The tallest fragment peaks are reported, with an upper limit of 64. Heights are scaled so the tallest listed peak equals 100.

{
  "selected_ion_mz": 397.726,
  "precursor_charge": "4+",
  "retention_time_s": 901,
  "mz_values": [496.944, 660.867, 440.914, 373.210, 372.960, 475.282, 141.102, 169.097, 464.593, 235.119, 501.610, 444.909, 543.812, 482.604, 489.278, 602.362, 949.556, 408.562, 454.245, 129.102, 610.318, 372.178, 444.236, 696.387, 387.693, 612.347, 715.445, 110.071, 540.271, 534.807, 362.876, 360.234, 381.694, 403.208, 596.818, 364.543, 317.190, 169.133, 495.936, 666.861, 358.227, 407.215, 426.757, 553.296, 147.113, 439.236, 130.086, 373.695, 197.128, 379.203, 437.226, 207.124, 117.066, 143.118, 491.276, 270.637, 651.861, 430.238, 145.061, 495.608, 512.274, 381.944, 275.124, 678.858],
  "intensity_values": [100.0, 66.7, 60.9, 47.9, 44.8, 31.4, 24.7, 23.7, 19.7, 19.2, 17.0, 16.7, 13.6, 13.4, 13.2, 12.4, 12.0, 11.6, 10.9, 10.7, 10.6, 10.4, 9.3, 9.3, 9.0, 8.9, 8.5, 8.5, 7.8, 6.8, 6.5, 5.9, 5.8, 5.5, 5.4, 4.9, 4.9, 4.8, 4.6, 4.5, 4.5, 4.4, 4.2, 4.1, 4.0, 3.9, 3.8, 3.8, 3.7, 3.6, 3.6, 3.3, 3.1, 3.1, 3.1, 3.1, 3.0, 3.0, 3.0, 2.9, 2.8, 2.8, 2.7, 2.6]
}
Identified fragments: 147.113 (y(1)), 360.234 (y(3)), 489.278 (y(4)), 602.362 (y(5)), 715.445 (y(6)), 358.227 (y(6)++), 426.757 (y(7)++), 949.556 (y(8)), 475.282 (y(8)++), 317.190 (y(8)+++), 543.812 (y(9)++), 362.876 (y(9)+++), 612.347 (y(10)++), 408.562 (y(10)+++), 660.867 (y(11)++), 440.914 (y(11)+++), 696.387 (y(12)++), 464.593 (y(12)+++), 496.944 (y(13)+++), 372.960 (y(13)++++), 197.128 (b(2)), 437.226 (b(8)++), 129.102 (y(1)-H2O), 130.086 (y(1)-NH3), 534.807 (y(9)-H2O++), 651.861 (y(11)-H2O++), 169.133 (a(2)), 141.102 (internal-PA-CO), 169.097 (internal-PA), 207.124 (internal-PH-CO), 235.119 (internal-PH), 275.124 (internal-HH), 372.178 (internal-PHH), 403.208 (internal-PAPH), 540.271 (internal-PAPHH), 110.071 (immonium H), 373.210 (y(13)++++ M+1)
Top candidate: VPAPHHPHLLEGRK (confidence 0.99)
Formula: C72H114N24O17 | Theoretical neutral mass: 1586.8794 Da | Share of listed intensity explained: 80% | Measured neutral mass: 1586.875 Da

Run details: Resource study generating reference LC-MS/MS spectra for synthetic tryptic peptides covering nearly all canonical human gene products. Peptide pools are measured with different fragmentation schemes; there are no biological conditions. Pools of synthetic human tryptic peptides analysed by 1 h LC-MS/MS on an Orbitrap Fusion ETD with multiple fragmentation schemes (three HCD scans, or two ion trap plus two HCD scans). Sample conditions: run type: standard. Spectra were acquired by HCD fragmentation. No biological sample was used; the peptides were synthesised.